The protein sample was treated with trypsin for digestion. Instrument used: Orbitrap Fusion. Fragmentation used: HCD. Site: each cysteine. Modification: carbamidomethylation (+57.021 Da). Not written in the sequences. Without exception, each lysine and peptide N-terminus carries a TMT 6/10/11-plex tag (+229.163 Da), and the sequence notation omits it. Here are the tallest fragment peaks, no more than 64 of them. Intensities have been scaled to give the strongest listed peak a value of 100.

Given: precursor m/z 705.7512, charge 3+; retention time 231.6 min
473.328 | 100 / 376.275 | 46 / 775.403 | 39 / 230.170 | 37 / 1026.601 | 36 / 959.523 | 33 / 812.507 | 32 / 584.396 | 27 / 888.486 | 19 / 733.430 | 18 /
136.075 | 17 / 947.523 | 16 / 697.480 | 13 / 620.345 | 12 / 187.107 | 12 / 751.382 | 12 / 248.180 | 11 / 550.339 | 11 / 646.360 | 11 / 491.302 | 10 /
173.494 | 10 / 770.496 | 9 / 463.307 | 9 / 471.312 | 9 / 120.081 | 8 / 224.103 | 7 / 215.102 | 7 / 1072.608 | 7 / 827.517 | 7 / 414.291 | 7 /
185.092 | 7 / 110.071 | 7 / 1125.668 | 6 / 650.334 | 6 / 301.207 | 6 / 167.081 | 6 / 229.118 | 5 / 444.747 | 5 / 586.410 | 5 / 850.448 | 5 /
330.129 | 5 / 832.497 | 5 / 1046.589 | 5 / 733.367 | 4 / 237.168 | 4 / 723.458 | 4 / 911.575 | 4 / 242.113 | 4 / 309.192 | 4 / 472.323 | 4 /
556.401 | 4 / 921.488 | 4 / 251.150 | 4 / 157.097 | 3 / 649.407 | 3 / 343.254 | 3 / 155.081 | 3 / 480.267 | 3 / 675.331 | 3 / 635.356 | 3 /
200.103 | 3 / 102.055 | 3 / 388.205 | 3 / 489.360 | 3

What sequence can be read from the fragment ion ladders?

For precursor m/z 705.7512 and charge 3+: neutral mass 2114.232 Da.

y series, C-terminal residue first, counted from water plus a proton (19.018):
y1 376.275: +357.257 = K(+229.16)
y2 473.328: +97.053 = P
y3 586.410: +113.082 = L/I
y5 770.496: +184.086 = a gap that could be P + S
y6 827.517: +57.021 = G
From: last y ion; to: whole peptide (MH+); difference: 1287.72 = a stretch that the mass alone does not identify

b ladder, starting at 1.007 for a proton, read from the N-terminus:
b1 301.207: +300.200 = A with the terminal +229.16
b2 414.291: +113.084 = L/I
b3 471.312: +57.021 = G
b4 584.396: +113.084 = L/I
b5 697.480: +113.084 = L/I
b6 812.507: +115.027 = D
b7 911.575: +99.068 = V
b8 1026.601: +115.026 = D
b9 1125.668: +99.067 = V

Between the cleavages of b 1125.668 and y 827.517, by the precursor mass: 163.06 = Y

Sequence with mass gaps: ALGLLDVDVYG[184.086]LPK. Leu and Ile weigh the same, so both are written L.

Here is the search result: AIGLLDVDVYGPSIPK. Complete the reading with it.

The gap of 184.086 is PS, calculated 184.085.
Total: 2114.239 Da calculated, 2114.232 Da from the precursor.

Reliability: 0.99
Explained peaks:
  136.075 Y immonium
  155.081 internal-GP
  157.097 internal-PS-CO
  167.081 internal-PS-H2O
  185.092 internal-PS
  187.107 internal-DV-CO
  215.102 internal-DV
  224.103 internal-GPS-H2O
  229.118 internal-LD
  230.170 whole tag
  237.168 y2++
  242.113 internal-GPS
  301.207 b1
  330.129 internal-DVD
  376.275 y1
  414.291 b2
  471.312 b3
  473.328 y2
  556.401 a4
  584.396 b4
  586.410 y3
  697.480 b5
  770.496 y5
  812.507 b6
  827.517 y6
  911.575 b7
  1026.601 b8
  1125.668 b9
Probable co-eluting peptide: SLTDELALVDVLEDK, 3+, precursor 706.73. Ions: y2 491.302, y3 620.345, b4 646.360, y4 733.430, b5 775.403, y5 832.497, b6 888.486, y6 947.523, b7 959.523, y7 1046.589, b8 1072.608